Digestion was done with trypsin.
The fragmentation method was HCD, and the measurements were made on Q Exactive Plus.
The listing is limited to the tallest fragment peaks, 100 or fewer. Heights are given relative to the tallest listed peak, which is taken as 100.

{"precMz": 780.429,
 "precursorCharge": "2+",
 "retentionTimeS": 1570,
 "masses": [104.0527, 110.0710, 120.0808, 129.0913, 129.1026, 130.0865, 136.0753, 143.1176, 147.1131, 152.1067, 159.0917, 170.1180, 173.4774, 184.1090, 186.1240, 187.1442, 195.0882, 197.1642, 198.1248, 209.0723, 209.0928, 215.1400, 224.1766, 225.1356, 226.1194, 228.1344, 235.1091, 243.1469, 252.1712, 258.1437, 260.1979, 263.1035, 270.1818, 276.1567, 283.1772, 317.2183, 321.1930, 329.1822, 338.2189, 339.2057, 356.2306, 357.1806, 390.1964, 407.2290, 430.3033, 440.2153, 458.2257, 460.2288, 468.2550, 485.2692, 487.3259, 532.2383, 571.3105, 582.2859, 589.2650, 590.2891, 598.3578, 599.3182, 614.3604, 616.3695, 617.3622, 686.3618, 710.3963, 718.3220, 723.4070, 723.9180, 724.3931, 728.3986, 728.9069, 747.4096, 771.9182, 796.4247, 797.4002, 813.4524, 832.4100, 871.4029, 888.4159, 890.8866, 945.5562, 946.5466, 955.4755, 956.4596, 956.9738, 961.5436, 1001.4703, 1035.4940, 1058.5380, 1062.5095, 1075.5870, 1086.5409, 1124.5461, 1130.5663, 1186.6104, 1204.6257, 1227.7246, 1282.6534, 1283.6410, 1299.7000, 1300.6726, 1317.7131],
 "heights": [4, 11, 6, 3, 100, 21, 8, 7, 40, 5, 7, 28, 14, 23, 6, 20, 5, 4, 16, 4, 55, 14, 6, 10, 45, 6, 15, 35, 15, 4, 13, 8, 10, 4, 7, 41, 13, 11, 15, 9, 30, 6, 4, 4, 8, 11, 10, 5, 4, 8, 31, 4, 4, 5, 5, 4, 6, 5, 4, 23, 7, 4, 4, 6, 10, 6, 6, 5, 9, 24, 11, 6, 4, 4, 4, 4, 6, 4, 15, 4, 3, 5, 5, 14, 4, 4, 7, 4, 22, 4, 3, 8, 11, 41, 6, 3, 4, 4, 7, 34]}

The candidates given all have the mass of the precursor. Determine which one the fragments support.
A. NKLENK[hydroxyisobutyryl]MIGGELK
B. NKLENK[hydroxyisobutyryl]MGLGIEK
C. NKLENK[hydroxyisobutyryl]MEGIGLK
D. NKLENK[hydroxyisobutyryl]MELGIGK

NKLENK[hydroxyisobutyryl]MEGIGLK, listed as C.

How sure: 90%
Peak labels:
imm M 104.0527
y1-H2O 129.1026
y1-NH3 130.0865
y1 147.1131
b2-H2O 225.1356
b2-NH3 226.1194
internal GIG 228.1344
b2 243.1469
y2 260.1979
y3 317.2183
internal NK[hydroxyisobutyryl] 329.1822
b3-H2O 338.2189
b3-NH3 339.2057
b3 356.2306
internal LEN 357.1806
b6²⁺ 407.2290
y4 430.3033
internal ENK[hydroxyisobutyryl]-H2O 440.2153
internal ENK[hydroxyisobutyryl] 458.2257
b4 485.2692
y5 487.3259
internal LENK[hydroxyisobutyryl] 571.3105
b5-NH3 582.2859
internal ENK[hydroxyisobutyryl]M 589.2650
y6-H2O 598.3578
b5 599.3182
y6 616.3695
y12²⁺ 723.4070
y7 747.4096
precursor-NH3²⁺ 771.9182
b6-NH3 796.4247
b6 813.4524
y8 961.5436
y9 1075.5870
b9 1130.5663
y10-H2O 1186.6104
y10 1204.6257
b11-H2O 1282.6534
b11-NH3 1283.6410
y11-H2O 1299.7000
b11 1300.6726
y11 1317.7131